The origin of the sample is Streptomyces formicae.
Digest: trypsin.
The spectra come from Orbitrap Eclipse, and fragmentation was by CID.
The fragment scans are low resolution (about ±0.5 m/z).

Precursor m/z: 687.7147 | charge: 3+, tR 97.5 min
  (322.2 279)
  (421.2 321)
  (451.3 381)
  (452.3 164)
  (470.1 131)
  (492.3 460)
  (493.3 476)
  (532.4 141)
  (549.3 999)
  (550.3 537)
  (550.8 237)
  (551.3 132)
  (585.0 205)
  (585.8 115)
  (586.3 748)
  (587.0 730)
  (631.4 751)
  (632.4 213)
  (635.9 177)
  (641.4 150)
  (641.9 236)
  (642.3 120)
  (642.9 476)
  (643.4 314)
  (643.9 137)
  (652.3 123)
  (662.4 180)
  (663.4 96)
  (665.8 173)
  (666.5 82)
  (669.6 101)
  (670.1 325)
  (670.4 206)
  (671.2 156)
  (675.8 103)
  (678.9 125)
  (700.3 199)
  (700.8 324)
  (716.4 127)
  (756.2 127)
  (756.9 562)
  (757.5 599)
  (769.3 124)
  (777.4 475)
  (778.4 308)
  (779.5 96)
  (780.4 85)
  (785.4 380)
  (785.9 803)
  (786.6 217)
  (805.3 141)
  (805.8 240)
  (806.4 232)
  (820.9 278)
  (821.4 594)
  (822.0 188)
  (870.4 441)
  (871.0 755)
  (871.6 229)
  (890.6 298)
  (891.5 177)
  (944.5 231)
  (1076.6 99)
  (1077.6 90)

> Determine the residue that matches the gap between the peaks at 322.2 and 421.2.
The separation is 99.0, consistent with valine (V) at residue mass 99.1.

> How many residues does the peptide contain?
Number of residues: 17.

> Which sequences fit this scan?
[+304.2071]-NLVGPEADALDLGAVFR, probability 0.99

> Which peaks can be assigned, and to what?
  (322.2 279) y2
  (421.2 321) y3
  (451.3 381) unassigned
  (452.3 164) unassigned
  (470.1 131) unassigned
  (492.3 460) y4
  (493.3 476) unassigned
  (532.4 141) b2
  (549.3 999) y5
  (550.3 537) unassigned
  (550.8 237) b8(2+)
  (551.3 132) unassigned
  (585.0 205) unassigned
  (585.8 115) unassigned
  (586.3 748) b9(2+)
  (587.0 730) unassigned
  (631.4 751) b3
  (632.4 213) b3 M+1
  (635.9 177) unassigned
  (641.4 150) unassigned
  (641.9 236) unassigned
  (642.3 120) unassigned
  (642.9 476) b10(2+)
  (643.4 314) unassigned
  (643.9 137) unassigned
  (652.3 123) unassigned
  (662.4 180) y6
  (663.4 96) y6 M+1
  (665.8 173) unassigned
  (666.5 82) unassigned
  (669.6 101) unassigned
  (670.1 325) unassigned
  (670.4 206) b4-H2O
  (671.2 156) unassigned
  (675.8 103) unassigned
  (678.9 125) unassigned
  (700.3 199) unassigned
  (700.8 324) b11(2+)
  (716.4 127) unassigned
  (756.2 127) unassigned
  (756.9 562) b12(2+)
  (757.5 599) unassigned
  (769.3 124) unassigned
  (777.4 475) y7
  (778.4 308) y7 M+1
  (779.5 96) unassigned
  (780.4 85) unassigned
  (785.4 380) unassigned
  (785.9 803) b13(2+)
  (786.6 217) unassigned
  (805.3 141) unassigned
  (805.8 240) unassigned
  (806.4 232) unassigned
  (820.9 278) b14(2+)
  (821.4 594) unassigned
  (822.0 188) unassigned
  (870.4 441) unassigned
  (871.0 755) b15(2+)
  (871.6 229) unassigned
  (890.6 298) y8
  (891.5 177) y8 M+1
  (944.5 231) b16(2+) or y9-NH3
  (1076.6 99) y10
  (1077.6 90) unassigned

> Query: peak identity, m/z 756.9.
The peak at m/z 756.9 is b12(2+): the first 12 residues (NLVGPEADALDL), charge 2+.

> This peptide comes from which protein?
Transcriptional regulator, ArsR family (KY5_6552, A0A291QID7), residues 5 to 21.

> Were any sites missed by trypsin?
None.